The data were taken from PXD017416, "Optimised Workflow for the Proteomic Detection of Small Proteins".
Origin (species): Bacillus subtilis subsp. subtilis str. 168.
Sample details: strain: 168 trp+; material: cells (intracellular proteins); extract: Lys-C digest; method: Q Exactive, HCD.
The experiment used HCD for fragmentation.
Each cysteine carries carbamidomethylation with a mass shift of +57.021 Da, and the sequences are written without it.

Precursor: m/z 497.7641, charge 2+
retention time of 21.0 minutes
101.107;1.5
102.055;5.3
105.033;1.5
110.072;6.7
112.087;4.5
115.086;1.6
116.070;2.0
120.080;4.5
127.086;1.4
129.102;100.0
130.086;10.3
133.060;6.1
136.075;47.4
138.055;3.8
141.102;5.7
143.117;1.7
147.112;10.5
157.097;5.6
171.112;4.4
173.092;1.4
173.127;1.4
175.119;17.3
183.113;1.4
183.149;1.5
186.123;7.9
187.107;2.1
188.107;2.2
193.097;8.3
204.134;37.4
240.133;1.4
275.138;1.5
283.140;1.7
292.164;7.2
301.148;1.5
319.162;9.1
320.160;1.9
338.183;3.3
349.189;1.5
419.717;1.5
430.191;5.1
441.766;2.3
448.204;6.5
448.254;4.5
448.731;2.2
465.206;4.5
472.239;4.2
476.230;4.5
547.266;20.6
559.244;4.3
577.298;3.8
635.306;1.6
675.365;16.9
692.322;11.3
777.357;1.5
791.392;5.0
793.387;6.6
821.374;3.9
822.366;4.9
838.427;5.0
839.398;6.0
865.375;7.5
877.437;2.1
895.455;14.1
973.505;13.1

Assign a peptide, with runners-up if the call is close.
  VGYKVEDGK | near certain, 99%

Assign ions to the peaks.
147.112: y1, 204.134: y2, 319.162: y3, 448.204: y4, 547.266: y5, 675.365: y6, 338.183: y6(2+), 838.427: y7, 419.717: y7(2+), 895.455: y8, 157.097: b2, 320.160: b3, 448.254: b4, 791.392: b7, 130.086: y1-17, 186.123: y2-18, 187.107: y2-17, 301.148: y3-18, 430.191: y4-18, 877.437: y8-18, 129.102: a2, 292.164: a3, 472.239: int KVED, 101.107: Imm-K, 102.055: Imm-E, 136.075: Imm-Y

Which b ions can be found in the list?
b2, b3, b4 and b7.